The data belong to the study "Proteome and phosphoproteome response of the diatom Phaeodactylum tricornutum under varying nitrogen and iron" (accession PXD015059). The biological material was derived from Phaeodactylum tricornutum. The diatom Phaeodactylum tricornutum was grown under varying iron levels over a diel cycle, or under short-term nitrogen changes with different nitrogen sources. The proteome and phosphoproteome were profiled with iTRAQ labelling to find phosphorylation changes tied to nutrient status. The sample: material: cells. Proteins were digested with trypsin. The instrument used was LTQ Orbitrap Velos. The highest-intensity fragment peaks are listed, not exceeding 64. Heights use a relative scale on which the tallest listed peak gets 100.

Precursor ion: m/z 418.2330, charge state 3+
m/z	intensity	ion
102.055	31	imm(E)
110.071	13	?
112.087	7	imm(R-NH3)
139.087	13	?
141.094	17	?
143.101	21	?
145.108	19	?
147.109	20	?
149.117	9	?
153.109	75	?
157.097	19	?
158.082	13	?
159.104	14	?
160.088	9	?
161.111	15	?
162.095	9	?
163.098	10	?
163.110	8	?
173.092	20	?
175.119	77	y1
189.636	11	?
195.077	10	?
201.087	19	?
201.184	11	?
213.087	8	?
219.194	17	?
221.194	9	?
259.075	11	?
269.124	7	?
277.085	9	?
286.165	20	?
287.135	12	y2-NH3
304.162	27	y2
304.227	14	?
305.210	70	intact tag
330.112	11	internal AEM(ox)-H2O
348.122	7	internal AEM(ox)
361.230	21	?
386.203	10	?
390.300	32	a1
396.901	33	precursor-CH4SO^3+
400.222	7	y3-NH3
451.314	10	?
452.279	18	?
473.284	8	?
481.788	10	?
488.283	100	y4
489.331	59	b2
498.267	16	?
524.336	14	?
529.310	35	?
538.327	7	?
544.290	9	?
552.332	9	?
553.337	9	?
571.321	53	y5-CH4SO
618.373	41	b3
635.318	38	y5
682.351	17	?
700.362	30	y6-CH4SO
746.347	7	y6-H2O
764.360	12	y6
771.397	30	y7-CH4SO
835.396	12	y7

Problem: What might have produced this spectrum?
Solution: (itraq8)-IAEM(ox)ALER 99%

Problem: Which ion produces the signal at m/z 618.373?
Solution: For m/z 618.373, the assignment is b3: the first 3 residues (IAE), charge 1+.

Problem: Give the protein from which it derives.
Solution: Agmatinase (PHATRDRAFT_40880, B7GCN5), residues 306 to 313.

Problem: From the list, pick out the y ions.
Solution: y1, y2, y4, y5, y6 and y7.

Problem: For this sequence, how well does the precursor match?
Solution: Theoretical m/z = 418.2339, thus error = -2.2 ppm.